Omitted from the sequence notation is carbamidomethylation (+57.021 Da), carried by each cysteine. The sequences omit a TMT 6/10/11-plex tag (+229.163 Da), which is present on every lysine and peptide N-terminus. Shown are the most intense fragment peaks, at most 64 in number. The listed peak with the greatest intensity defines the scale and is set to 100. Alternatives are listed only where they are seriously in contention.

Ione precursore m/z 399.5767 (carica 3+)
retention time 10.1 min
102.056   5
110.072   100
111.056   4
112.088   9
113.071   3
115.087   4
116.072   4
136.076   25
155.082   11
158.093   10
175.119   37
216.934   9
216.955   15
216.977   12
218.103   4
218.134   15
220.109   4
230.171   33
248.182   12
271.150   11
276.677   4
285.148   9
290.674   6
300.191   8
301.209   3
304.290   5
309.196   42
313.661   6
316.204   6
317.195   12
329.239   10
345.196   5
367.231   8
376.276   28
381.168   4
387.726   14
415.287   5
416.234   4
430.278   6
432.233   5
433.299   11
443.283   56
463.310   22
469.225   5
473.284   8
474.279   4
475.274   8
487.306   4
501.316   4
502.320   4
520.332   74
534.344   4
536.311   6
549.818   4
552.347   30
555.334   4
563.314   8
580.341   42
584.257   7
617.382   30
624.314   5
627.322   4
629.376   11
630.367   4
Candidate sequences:
1. VNHPGSK - 0.99
Mods: only the fixed ones | Cleavages seen: 6 of 6 | From protein: Nucleobindin-2 (Nucb2, Q9JI85) | Protein positions: 220-226 | Residues whose order the peaks leave open: none
Labelled peaks: 376.28 [y1] | 463.31 [y2] | 520.33 [y3] | 617.38 [y4] | 309.20 [y4(2+)] | 329.24 [b1] | 443.28 [b2] | 580.34 [b3] | 290.67 [b3(2+)] | 502.32 [y3-18] | 300.19 [y4-18(2+)] | 563.31 [b3-17] | 415.29 [a2] | 552.35 [a3] | 155.08 [int. PG] | 110.07 [H immonium] | 230.17 [cleaved tag]

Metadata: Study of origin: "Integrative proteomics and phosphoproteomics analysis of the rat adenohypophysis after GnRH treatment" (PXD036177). Organism of origin: Rattus norvegicus. Sample conditions: material: adenohypophysis; multiplexed conditions: negative control and GnRH (gonadorelin) treated. The peptides come from proteins digested with trypsin. Recorded with HCD fragmentation (instrument: Q Exactive HF).